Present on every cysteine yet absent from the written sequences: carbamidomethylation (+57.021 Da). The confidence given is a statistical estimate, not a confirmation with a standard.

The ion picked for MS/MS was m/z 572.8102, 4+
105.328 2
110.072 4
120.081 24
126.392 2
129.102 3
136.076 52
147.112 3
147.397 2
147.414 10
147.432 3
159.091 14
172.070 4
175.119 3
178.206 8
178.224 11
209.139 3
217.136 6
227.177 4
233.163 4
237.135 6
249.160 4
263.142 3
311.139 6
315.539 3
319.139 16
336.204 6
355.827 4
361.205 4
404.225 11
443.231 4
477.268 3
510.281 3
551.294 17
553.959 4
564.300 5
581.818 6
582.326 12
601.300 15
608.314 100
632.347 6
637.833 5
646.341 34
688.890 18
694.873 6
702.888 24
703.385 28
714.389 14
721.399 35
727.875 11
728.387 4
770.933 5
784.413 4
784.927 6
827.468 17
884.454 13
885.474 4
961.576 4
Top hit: HVVKNGLLWDELYIGFQTR [almost certain]
Formula: C107H162N28O28
Calculated mass: 2287.2113 Da
Precursor error: +0.2 ppm
Explained intensity: 65%
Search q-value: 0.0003
Order taken from the database: H1-V2, K4-D10, Q17-T18
Peak annotations:
m/z 110.07: imm. H
m/z 120.08: imm. F
m/z 136.08: imm. Y
m/z 159.09: imm. W
m/z 172.07: internal NG
m/z 175.12: y1
m/z 209.14: a2
m/z 227.18: internal LL
m/z 237.14: b2
m/z 336.20: b3
m/z 361.21: y6++
m/z 404.23: y3
m/z 551.29: y4
m/z 581.82: b10++
m/z 608.31: y5
m/z 637.83: b11-NH3++
m/z 646.34: b11++
m/z 702.89: b12++
m/z 703.39: y6-H2O
m/z 721.40: y6
m/z 784.41: b13++
m/z 784.93: b13++ isotope
m/z 884.45: y7

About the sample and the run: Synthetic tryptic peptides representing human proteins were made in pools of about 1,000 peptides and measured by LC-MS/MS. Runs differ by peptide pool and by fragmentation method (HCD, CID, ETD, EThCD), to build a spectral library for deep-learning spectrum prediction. The sample: run type: standard; material: synthetic tryptic peptide pool. The measurements used Orbitrap Fusion ETD as the mass spectrometer and HCD for fragmentation. The peptides are synthetic standards.